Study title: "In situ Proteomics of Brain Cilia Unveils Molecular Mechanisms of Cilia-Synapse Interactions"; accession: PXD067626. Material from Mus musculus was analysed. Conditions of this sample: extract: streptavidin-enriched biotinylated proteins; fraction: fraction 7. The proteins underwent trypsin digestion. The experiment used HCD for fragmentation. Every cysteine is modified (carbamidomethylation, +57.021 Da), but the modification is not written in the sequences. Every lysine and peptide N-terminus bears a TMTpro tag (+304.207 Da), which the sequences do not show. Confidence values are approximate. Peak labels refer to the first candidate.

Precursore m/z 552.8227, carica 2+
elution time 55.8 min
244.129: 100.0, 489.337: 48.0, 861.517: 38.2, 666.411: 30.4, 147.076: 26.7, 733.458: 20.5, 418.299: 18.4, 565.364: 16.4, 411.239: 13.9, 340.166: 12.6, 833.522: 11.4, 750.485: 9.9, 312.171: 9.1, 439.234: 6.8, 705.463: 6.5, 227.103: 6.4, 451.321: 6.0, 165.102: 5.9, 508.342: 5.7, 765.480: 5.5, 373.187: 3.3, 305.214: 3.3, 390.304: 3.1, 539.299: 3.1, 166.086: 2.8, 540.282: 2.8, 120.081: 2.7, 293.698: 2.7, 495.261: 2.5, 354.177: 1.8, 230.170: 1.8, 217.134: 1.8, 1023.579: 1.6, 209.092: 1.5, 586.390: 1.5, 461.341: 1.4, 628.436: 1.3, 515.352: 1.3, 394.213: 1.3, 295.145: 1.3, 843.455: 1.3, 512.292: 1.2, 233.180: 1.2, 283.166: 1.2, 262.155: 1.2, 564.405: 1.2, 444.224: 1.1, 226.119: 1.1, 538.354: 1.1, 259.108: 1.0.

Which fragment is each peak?
147.076 = y1, 244.129 = y2, 418.299 = b1, 489.337 = b2, 586.390 = b3, 733.458 = b4, 861.517 = b5, 226.119 = y2-H2O, 227.103 = y2-NH3, 354.177 = y3-H2O, 390.304 = a1, 461.341 = a2, 705.463 = a4, 833.522 = a5, 373.187 = internal-PFQ, 444.224 = internal-APFQ, 120.081 = F immonium, 305.214 = intact tag

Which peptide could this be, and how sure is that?
LAPFQPQ (0.99)

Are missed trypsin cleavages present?
Missed sites: 0.